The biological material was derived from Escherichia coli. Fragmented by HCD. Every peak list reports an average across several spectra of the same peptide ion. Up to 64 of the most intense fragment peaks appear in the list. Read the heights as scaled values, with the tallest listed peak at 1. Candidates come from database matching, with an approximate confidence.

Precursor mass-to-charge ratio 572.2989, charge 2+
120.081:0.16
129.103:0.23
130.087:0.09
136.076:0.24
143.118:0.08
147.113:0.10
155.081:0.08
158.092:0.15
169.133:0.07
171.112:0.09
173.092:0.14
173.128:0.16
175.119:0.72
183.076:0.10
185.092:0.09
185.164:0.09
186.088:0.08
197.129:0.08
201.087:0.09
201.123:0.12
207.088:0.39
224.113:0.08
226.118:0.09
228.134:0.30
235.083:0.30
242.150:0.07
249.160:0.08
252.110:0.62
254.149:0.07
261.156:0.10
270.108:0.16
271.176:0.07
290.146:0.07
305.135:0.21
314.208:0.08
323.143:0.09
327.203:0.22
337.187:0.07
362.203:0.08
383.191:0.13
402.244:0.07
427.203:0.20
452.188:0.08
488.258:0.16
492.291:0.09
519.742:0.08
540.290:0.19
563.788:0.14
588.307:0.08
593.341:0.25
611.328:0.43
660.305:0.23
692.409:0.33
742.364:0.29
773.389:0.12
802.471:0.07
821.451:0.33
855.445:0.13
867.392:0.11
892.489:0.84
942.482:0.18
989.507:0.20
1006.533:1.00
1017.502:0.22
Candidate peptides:
  HNAEVTGFIR | 99%
Molecular formula: C50H78N16O15
Monoisotopic mass: 1142.5833 Da
Explained intensity: 53%
Order not shown by the fragments: G7-I9
Assigned peaks: 175.119: y1 | 492.291: y4 | 593.341: y5 | 692.409: y6 | 821.451: y7 | 892.489: y8 | 1006.533: y9 | 252.110: b2 | 323.143: b3 | 452.188: b4 | 158.092: y1-NH3 | 271.176: y2-NH3 | 989.507: y9-NH3 | 235.083: b2-NH3 | 305.135: b3-H2O | 224.113: a2 | 563.788: precursor-NH3²⁺ | 173.092: internal-AE-CO | 173.128: internal-VT-CO | 183.076: internal-AE-H2O | 186.088: internal-NA | 201.087: internal-AE | 201.123: internal-VT | 261.156: internal-FI | 120.081: imm. F